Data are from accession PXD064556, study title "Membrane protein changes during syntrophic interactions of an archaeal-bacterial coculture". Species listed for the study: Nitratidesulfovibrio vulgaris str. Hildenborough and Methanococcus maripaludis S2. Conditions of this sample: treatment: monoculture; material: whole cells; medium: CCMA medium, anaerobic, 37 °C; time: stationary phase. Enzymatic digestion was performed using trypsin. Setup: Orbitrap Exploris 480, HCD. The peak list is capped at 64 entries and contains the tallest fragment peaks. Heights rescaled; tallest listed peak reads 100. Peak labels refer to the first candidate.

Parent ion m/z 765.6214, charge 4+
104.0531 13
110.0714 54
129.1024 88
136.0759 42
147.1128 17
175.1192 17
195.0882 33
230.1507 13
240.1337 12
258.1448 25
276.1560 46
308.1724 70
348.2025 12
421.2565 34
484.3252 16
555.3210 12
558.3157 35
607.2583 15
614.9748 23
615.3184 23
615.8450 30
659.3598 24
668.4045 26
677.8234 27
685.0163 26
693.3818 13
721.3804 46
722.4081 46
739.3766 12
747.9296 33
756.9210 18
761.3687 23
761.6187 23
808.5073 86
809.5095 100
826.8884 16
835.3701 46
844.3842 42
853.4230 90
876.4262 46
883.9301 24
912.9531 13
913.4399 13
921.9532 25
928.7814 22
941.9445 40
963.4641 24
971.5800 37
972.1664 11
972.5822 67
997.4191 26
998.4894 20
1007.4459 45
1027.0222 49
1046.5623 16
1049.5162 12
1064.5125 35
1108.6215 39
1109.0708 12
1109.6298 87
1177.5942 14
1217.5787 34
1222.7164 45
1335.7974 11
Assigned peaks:
| m/z | ion |
|---|---|
| 147.11 | y1 |
| 276.16 | y2 |
| 607.26 | y5 |
| 835.37 | y7 |
| 963.46 | y8 |
| 1064.51 | y9 |
| 1177.59 | y10 |
| 853.42 | y15++ |
| 921.95 | y16++ |
| 614.97 | y16+++ |
| 1027.02 | y18++ |
| 685.02 | y18+++ |
| 739.38 | y19+++ |
| 844.38 | b8 |
| 1007.45 | b9 |
| 1217.58 | b11 |
| 677.82 | b12++ |
| 826.89 | b15++ |
| 876.43 | b16++ |
| 941.94 | b17++ |
| 998.49 | b18++ |
| 928.78 | b25+++ |
| 129.10 | y1-H2O |
| 258.14 | y2-H2O |
| 912.95 | y16-H2O++ |
| 913.44 | y16-NH3++ |
| 240.13 | b2-NH3 |
| 230.15 | internal TK |
| 348.20 | internal PIH |
| 104.05 | Imm-M |
| 110.07 | Imm-H |
| 136.08 | Imm-Y |
Ranking: {"KQDGNETAYPIHPSNVMITKLDESDEK": 0.99}
Molecular formula: C130H207N35O48S; Error: +0.4 ppm; Matched intensity: 48%; Bonds covered: 13 of 26; Observed mass: 3058.456 Da; Order not shown by the fragments: K1-A8, P10-I11, P13-N15, L21-D22, E23-D25
Apparently also in the isolation window: GHLLHYPQVPLVR (2+, m/z 764.94): y1 175.12, b2 195.09, b3 308.17, b4 421.26, y4 484.33, b5 558.32, b6 721.38, y7 808.51